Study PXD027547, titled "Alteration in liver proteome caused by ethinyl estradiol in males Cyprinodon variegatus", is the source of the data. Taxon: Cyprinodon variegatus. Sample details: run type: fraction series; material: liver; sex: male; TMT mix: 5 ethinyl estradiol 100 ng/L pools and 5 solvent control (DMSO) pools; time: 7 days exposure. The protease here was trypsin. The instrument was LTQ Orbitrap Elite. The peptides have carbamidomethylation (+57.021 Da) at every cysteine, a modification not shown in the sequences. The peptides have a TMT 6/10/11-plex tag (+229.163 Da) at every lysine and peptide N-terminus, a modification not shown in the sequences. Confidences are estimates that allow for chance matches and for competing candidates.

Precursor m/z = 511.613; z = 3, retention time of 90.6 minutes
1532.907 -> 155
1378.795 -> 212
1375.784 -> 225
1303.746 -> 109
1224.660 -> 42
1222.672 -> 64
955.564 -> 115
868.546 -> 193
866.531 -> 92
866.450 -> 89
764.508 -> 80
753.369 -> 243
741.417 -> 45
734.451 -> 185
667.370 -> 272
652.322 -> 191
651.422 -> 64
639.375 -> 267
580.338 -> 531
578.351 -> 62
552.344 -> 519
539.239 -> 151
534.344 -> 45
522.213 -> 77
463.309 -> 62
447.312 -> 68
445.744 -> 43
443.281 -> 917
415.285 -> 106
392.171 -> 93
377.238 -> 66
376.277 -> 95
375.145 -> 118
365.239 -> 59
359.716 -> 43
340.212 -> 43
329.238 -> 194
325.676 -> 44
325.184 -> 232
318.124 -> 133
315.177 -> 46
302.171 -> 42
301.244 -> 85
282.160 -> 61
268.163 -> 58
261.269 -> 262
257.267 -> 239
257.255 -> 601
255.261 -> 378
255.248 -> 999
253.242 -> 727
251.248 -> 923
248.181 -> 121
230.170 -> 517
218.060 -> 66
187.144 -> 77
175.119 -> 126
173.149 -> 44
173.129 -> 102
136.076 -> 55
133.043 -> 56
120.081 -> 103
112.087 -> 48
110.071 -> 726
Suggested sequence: VNHSLTLFGCR
Assignment confidence: confident
Formula: C64[13C]4H110N19[15N]O18S; Calculated mass: 1531.8132 Da; Cleavages seen: 9 of 10; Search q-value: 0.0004; Taxon: Cyprinodon variegatus; Precursor neutral mass: 1531.817 Da
Interpreted peaks:
b2	443.281
imm H	110.071
b3	580.338
a3	552.344
intact tag	230.170
b4	667.370
a4	639.375
y6	753.369
b4-H2O++	325.184
b1	329.238
y5	652.322
y4	539.239
y2-NH3	318.124
y1	175.119
y3-NH3	375.145
a2	415.285
imm F	120.081
y3	392.171
y7	866.450
a1	301.244
y4-NH3	522.213
b3-NH3++	282.160
imm C(cam)	133.043
imm R-NH3	112.087
b4-NH3++	325.676
internal-SLT	302.171